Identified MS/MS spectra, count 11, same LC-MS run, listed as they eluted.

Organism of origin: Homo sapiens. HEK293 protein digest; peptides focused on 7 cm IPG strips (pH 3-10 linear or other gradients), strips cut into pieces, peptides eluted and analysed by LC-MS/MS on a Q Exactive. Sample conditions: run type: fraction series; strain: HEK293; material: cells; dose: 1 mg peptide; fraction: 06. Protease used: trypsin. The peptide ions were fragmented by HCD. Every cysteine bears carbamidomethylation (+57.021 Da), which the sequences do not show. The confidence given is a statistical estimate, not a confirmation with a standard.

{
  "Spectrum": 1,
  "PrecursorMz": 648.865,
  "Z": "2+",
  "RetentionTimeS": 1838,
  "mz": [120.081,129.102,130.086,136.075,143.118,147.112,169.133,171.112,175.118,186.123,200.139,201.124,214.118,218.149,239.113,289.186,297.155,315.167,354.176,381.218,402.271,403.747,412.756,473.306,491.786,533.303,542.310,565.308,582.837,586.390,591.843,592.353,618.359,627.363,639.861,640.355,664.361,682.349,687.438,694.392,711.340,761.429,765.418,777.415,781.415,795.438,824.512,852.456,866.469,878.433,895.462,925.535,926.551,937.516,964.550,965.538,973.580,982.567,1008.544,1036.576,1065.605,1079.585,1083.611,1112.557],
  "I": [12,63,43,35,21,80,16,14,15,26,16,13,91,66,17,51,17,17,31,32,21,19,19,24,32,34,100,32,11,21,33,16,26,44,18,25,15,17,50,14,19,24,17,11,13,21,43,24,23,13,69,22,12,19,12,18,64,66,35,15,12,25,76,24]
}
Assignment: (+43.01)-AVTGTHTLALAAK
Probability correct: 0.99
PTMs: carbamylation on the N-terminus; Chemical formula: C56H97N17O18
Annotation: y1-H2O at 129.102 | y1-NH3 at 130.086 | y1 at 147.112 | a2 at 186.123 | y2-H2O at 200.139 | y2-NH3 at 201.124 | b2 at 214.118 | y2 at 218.149 | internal TH at 239.113 | y3 at 289.186 | b3-H2O at 297.155 | b3 at 315.167 | b4-H2O at 354.176 | y4 at 402.271 | y8-H2O++ at 403.747 | y8++ at 412.756 | y5 at 473.306 | y10++ at 491.786 | y11-H2O++ at 533.303 | y11++ at 542.310 | y12-H2O++ at 582.837 | y6 at 586.390 | y12++ at 591.843 | precursor-H2O++ at 639.861 | precursor-NH3++ at 640.355 | y7 at 687.438 | b7 at 711.340 | b9 at 895.462 | y10-H2O at 964.550 | y10-NH3 at 965.538 | y10 at 982.567 | b10 at 1008.544 | y11-H2O at 1065.605 | b11 at 1079.585 | y11 at 1083.611

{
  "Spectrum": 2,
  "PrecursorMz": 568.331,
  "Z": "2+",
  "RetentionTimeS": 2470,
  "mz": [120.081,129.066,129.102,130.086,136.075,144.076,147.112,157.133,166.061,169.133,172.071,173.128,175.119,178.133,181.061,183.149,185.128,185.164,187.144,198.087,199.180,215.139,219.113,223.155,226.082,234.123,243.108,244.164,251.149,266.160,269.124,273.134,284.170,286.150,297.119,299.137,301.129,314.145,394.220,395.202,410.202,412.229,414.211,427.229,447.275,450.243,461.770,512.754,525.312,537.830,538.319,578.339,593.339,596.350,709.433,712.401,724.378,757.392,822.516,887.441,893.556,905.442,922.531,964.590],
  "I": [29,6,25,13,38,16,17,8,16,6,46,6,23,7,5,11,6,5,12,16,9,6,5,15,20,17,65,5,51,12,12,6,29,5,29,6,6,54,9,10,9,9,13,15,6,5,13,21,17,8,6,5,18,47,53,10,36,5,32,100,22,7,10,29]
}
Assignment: (+43.01)-QAALLALQHK
Probability correct: 0.99
PTMs: carbamylation on the N-terminus; Chemical formula: C50H86N16O14
Annotation: y1-H2O at 129.102 | y1-NH3 at 130.086 | a1 at 144.076 | y1 at 147.112 | internal AL-CO at 157.133 | b1 at 172.071 | internal AL at 185.128 | b2-NH3 at 226.082 | b2 at 243.108 | y2-H2O at 266.160 | y2 at 284.170 | a3 at 286.150 | b3-NH3 at 297.119 | b3 at 314.145 | y3-H2O at 394.220 | y3-NH3 at 395.202 | b4-NH3 at 410.202 | y3 at 412.229 | b4 at 427.229 | internal ALQH at 450.243 | y4 at 525.312 | b6-H2O at 593.339 | y5 at 596.350 | y6 at 709.433 | y7 at 822.516 | y8 at 893.556 | y9 at 964.590

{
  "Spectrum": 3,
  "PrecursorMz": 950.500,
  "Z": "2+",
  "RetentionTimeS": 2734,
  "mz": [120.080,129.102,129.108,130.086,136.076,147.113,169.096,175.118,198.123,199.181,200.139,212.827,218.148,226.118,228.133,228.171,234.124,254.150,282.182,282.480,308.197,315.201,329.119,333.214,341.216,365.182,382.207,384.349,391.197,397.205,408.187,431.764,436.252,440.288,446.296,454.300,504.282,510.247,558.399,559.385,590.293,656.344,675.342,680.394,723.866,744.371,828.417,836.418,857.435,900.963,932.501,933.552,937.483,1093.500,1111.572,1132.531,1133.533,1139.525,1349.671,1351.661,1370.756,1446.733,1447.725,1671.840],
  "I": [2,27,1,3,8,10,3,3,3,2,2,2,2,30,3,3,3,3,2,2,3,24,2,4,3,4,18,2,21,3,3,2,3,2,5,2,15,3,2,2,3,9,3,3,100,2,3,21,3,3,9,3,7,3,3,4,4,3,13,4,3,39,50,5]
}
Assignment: VKPQPPLSDAYLSGMPAK picked at isotope +1
Probability correct: 0.90
PTMs: none; Chemical formula: C86H139N21O25S
Annotation: y1-H2O at 129.102 | y1-NH3 at 130.086 | imm Y at 136.076 | y1 at 147.113 | internal PA at 169.096 | internal PQ-CO at 198.123 | y2-H2O at 200.139 | y2 at 218.148 | internal PQ at 226.118 | b2 at 228.171 | b3-NH3 at 308.197 | y3 at 315.201 | b4-NH3 at 436.252 | y6 at 590.293 | y13++ at 675.342 | y14++ at 723.866 | y16++ at 836.418 | y9 at 937.483 | y11 at 1139.525 | y13 at 1349.671 | y14 at 1446.733 | y14 isotope at 1447.725 | y16 at 1671.840

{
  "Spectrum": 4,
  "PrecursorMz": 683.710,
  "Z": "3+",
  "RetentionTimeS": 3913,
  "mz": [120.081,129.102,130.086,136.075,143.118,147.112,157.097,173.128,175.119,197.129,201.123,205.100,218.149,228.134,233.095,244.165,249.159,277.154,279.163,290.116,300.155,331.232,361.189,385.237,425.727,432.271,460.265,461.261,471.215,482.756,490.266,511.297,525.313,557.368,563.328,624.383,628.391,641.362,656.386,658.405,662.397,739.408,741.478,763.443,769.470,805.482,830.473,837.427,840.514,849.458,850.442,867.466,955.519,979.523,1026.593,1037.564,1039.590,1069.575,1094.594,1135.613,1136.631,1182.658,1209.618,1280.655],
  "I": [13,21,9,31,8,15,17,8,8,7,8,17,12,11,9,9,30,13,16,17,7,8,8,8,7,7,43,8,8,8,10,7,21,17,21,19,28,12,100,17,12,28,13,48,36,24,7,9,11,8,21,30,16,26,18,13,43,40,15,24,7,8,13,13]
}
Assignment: RFGVPVIADGGIQN(+0.98)VGHIAK
Probability correct: 0.98
PTMs: deamidation on N14; Chemical formula: C92H149N27O26
Annotation: imm F at 120.081 | y1-H2O at 129.102 | y1-NH3 at 130.086 | y1 at 147.112 | internal GV at 157.097 | internal VP at 197.129 | y2-NH3 at 201.123 | y2 at 218.149 | internal GGI at 228.134 | b5++ at 279.163 | internal IAD at 300.155 | y3 at 331.232 | b7++ at 385.237 | y8-NH3++ at 425.727 | a4 at 432.271 | b4 at 460.265 | y5 at 525.313 | y6 at 624.383 | a6 at 628.391 | b6 at 656.386 | y7 at 739.408 | a7 at 741.478 | b7 at 769.470 | b8 at 840.514 | y8-NH3 at 850.442 | y8 at 867.466 | y10 at 1037.564 | b11 at 1069.575 | y11 at 1094.594 | b12 at 1182.658 | y12 at 1209.618 | y13 at 1280.655

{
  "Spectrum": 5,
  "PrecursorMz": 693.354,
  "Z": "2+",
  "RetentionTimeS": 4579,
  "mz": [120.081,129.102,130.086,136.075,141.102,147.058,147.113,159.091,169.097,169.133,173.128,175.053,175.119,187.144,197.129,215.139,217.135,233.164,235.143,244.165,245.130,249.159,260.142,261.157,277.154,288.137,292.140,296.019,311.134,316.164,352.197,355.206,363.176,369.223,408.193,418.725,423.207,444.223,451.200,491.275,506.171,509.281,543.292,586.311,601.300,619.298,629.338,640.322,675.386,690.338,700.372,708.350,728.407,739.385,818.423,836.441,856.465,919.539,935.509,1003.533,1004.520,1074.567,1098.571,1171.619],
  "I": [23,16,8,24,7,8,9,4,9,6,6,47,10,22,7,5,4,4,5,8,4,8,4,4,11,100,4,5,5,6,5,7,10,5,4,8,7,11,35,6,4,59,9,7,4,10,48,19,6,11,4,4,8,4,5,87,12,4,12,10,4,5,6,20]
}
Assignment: (+43.01)-MLYVPVMPGHAK
Probability correct: 0.99
PTMs: carbamylation on the N-terminus; Chemical formula: C63H100N16O15S2
Annotation: y1-H2O at 129.102 | y1-NH3 at 130.086 | imm Y at 136.075 | a1 at 147.058 | y1 at 147.113 | internal VP-CO at 169.133 | b1 at 175.053 | internal VP at 197.129 | internal LY-CO at 249.159 | a2 at 260.142 | internal LY at 277.154 | b2 at 288.137 | internal PGH at 292.140 | y3 at 355.206 | internal PGHA at 363.176 | y8++ at 418.725 | a3 at 423.207 | b3 at 451.200 | y5 at 509.281 | internal PVMPGH at 619.298 | y6 at 640.322 | y7 at 739.385 | y8 at 836.441 | y9 at 935.509 | y10 at 1098.571

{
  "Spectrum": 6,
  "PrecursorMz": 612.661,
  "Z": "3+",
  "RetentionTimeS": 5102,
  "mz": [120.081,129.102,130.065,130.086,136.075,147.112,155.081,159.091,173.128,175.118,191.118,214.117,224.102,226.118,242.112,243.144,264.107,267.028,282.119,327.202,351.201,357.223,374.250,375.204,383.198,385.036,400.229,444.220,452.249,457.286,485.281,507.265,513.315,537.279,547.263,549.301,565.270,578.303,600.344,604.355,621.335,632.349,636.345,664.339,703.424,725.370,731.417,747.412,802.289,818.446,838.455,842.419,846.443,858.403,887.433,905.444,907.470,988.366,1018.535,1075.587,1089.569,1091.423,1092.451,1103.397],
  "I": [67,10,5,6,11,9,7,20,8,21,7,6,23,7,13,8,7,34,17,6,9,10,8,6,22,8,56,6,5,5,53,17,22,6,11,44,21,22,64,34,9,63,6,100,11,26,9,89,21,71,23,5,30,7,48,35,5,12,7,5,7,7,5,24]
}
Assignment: (+43.01)-THPSVVPGSIAFSLPQR
Probability correct: 0.99
PTMs: carbamylation on the N-terminus; Chemical formula: C82H130N24O24
Annotation: imm F at 120.081 | internal PG at 155.081 | y1 at 175.118 | internal PGS-H2O at 224.102 | internal PQ at 226.118 | internal PGS at 242.112 | b2-H2O at 264.107 | b2 at 282.119 | y3-NH3 at 383.198 | y3 at 400.229 | b9-H2O++ at 444.220 | y4 at 513.315 | a5 at 537.279 | b5-H2O at 547.263 | b5 at 565.270 | y5 at 600.344 | a6 at 636.345 | b6 at 664.339 | y6 at 747.412 | y7 at 818.446 | b9-H2O at 887.433 | b9 at 905.444 | b10 at 1018.535 | y10 at 1075.587 | b11 at 1089.569

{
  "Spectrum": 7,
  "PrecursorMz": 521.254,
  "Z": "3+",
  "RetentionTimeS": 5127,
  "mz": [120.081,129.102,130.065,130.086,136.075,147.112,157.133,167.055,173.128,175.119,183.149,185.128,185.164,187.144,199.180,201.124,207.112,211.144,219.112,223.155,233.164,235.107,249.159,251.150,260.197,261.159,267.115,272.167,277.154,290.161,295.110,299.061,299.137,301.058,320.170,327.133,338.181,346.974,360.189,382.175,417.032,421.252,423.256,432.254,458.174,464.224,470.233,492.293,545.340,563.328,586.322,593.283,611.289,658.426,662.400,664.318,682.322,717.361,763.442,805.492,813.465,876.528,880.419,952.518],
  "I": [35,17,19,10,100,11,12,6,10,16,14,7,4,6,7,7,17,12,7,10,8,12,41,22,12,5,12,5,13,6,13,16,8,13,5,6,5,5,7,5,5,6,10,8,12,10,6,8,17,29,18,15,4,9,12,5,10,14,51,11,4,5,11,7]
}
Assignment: HLSWSAYMYYLK
Probability correct: 0.99
PTMs: none; Chemical formula: C76H104N16O18S
Annotation: y1-H2O at 129.102 | y1-NH3 at 130.086 | imm Y at 136.075 | y1 at 147.112 | a2 at 223.155 | b2 at 251.150 | y2 at 260.197 | b3-H2O at 320.170 | b3 at 338.181 | y3 at 423.256 | internal YMY at 458.174 | y4 at 586.322 | b5-H2O at 593.283 | b5 at 611.289 | b6-H2O at 664.318 | b6 at 682.322 | y5 at 717.361 | y6 at 880.419

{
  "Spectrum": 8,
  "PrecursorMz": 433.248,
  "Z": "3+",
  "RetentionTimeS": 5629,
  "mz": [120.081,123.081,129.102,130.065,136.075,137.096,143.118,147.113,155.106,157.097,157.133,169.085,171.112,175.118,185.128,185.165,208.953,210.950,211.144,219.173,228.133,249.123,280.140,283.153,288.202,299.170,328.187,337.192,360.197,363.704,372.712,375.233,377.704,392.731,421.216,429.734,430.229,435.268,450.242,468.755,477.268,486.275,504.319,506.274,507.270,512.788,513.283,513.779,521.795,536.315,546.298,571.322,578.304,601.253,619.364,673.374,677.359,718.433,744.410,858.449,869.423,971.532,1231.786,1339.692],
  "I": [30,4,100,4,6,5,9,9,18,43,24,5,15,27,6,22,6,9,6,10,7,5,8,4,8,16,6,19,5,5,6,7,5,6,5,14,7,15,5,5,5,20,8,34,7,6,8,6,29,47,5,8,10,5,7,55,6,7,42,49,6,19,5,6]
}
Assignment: (+43.01)-IVALNAHTFLR
Probability correct: 0.99
PTMs: carbamylation on the N-terminus; Chemical formula: C59H96N18O15
Annotation: imm F at 120.081 | a1 at 129.102 | internal VA-CO at 143.118 | b1 at 157.097 | internal AL-CO at 157.133 | internal VA at 171.112 | y1 at 175.118 | internal AL at 185.128 | internal LN at 228.133 | internal TF at 249.123 | y2 at 288.202 | internal ALN at 299.170 | y5-H2O++ at 328.187 | y5++ at 337.192 | y6-H2O++ at 363.704 | y6++ at 372.712 | y7-NH3++ at 421.216 | y7++ at 429.734 | y3 at 435.268 | y8-H2O++ at 477.268 | y8++ at 486.275 | y9-H2O++ at 512.788 | y9-NH3++ at 513.283 | y9++ at 521.795 | y4 at 536.315 | y10++ at 571.322 | y5 at 673.374 | y6 at 744.410 | y7 at 858.449 | y8 at 971.532

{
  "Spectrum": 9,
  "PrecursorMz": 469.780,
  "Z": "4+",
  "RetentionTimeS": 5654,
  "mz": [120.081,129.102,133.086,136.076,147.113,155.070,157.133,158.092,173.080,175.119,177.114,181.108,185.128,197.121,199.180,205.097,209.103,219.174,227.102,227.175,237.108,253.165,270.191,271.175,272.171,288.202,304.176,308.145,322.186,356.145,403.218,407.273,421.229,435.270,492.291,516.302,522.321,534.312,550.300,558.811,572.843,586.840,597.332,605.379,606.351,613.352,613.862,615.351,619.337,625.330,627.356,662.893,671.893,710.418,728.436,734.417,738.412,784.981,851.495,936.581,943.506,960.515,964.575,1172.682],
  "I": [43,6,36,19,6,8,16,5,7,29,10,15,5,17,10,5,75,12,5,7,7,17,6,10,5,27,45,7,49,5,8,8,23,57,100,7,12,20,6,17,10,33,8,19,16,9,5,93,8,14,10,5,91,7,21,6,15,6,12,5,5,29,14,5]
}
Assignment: (+42.01)-GHALLILRPEELGFLR
Probability correct: 0.90
PTMs: acetylation on the N-terminus; Chemical formula: C87H142N24O22
Annotation: imm F at 120.081 | internal AL-CO at 157.133 | y1-NH3 at 158.092 | y1 at 175.119 | internal AL at 185.128 | internal LL-CO at 199.180 | internal GF at 205.097 | a2 at 209.103 | internal PE at 227.102 | internal LL at 227.175 | y2-H2O at 270.191 | y2-NH3 at 271.175 | y2 at 288.202 | internal HAL at 322.186 | internal PEE at 356.145 | y3 at 435.270 | y4 at 492.291 | y9-NH3++ at 550.300 | y9++ at 558.811 | y5 at 605.379 | y10-H2O++ at 606.351 | y10++ at 615.351 | b11-H2O++ at 627.356 | y11-H2O++ at 662.893 | y11++ at 671.893 | y12++ at 728.436 | y6 at 734.417 | y13++ at 784.981 | y8 at 960.515

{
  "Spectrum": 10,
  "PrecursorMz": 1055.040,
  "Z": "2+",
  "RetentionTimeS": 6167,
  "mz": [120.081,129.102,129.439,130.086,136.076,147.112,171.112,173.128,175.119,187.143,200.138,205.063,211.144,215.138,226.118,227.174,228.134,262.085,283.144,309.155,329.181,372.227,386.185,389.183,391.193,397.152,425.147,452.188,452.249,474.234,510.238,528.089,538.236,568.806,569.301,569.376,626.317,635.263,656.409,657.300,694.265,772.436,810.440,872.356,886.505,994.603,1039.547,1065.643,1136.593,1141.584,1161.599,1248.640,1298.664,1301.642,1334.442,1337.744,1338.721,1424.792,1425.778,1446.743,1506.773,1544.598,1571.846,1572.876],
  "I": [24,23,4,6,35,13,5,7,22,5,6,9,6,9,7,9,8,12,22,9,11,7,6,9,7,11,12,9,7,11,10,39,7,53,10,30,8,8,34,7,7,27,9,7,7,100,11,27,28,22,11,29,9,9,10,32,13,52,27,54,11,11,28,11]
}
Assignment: M(+15.99)GGYLFSGSQAPQLSPALLR
Probability correct: 0.99
PTMs: oxidation on M1; Chemical formula: C94H149N25O28S
Annotation: imm F at 120.081 | imm Y at 136.076 | y1 at 175.119 | b2 at 205.063 | b3 at 262.085 | internal QLS at 329.181 | a4 at 397.152 | b4 at 425.147 | b5-CH4SO at 474.234 | a5 at 510.238 | b5 at 538.236 | y5 at 569.376 | y6 at 656.409 | y9 at 994.603 | y10 at 1065.643 | y13 at 1337.744 | y14 at 1424.792 | y15 at 1571.846

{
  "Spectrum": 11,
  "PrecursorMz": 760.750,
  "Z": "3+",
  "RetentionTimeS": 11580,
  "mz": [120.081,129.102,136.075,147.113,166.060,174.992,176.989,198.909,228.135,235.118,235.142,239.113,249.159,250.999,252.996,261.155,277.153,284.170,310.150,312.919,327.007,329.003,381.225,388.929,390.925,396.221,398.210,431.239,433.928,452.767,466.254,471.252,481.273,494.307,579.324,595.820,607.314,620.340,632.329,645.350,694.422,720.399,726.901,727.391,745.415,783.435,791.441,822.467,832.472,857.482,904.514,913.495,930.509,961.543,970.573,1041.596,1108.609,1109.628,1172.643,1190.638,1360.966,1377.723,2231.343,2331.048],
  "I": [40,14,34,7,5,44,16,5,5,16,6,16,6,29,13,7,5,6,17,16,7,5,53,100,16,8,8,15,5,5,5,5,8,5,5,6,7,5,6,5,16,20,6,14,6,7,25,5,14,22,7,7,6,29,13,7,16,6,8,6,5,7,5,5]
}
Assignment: THAPTVLALGFMALYSLLPHK
Probability correct: 0.90
PTMs: none; Chemical formula: C108H170N26O26S
Annotation: imm F at 120.081 | y1-H2O at 129.102 | imm Y at 136.075 | y1 at 147.113 | internal PH at 235.118 | b2 at 239.113 | internal LY-CO at 249.159 | internal LY at 277.153 | y2 at 284.170 | b3 at 310.150 | y3 at 381.225 | b8++ at 396.221 | b9++ at 452.767 | b10++ at 481.273 | y4 at 494.307 | a6 at 579.324 | b6 at 607.314 | b12++ at 620.340 | y6 at 694.422 | b7 at 720.399 | y13++ at 745.415 | b8 at 791.441 | y7 at 857.482 | b9 at 904.514 | b10 at 961.543 | y8 at 970.573 | y9 at 1041.596 | b11 at 1108.609 | y10 at 1172.643